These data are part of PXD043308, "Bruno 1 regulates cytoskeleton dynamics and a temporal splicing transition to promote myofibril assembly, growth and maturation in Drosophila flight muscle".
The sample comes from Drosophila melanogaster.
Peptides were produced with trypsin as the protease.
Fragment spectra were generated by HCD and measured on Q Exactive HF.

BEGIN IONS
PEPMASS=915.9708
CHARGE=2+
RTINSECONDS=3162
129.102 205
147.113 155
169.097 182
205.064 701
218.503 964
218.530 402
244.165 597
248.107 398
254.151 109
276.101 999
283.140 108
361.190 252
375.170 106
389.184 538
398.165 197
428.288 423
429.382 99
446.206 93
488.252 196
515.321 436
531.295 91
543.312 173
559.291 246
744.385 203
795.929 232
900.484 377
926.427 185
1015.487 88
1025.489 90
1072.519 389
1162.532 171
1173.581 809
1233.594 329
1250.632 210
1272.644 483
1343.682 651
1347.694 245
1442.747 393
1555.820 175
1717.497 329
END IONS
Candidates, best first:
1. M[Oxidation]GAIVAVTGDGVNDSPALK, 99%
Modified residues: oxidation on M1
Formula: C77H131N21O28S
Theoretical neutral mass: 1829.9193 Da
Precursor mass error: +4.2 ppm
Share of listed intensity explained: 64%
Bonds covered: 13 of 18
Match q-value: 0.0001
Precursor neutral mass: 1829.927 Da
Assignments: 276.101 [b3], 1173.581 [y12], 205.064 [b2], 1343.682 [y14], 389.184 [b4], 1272.644 [y13], 515.321 [y5], 428.288 [y4], 248.107 [a3], 1442.747 [y15], 1072.519 [y11], 900.484 [y9], 361.190 [a4], 559.291 [b6], 129.102 [y1-18], 744.385 [y7], 488.252 [b5], 169.097 [int PA], 1555.820 [y16], 147.113 [y1], 531.295 [a6], 1015.487 [y10]